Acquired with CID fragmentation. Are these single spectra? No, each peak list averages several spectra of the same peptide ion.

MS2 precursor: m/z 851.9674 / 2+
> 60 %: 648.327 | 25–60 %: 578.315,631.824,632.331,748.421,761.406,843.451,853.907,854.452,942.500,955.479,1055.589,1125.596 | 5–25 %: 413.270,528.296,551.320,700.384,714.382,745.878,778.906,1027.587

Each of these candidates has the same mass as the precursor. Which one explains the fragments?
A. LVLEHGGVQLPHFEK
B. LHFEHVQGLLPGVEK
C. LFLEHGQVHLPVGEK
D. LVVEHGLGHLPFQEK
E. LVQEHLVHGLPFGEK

D fits best.

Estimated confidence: confident, 99%
Fragment matches: 648.327 y5; 843.451 prec-NH3²⁺; 1055.589 b10; 761.406 y6; 955.479 y8; 1125.596 y10; 748.421 b7; 632.331 y11²⁺ 13C; 942.500 b9; 631.824 y11²⁺; 578.315 b5; 778.906 b14²⁺; 745.878 y13²⁺; 714.382 b13²⁺; 1027.587 a10; 528.296 b10²⁺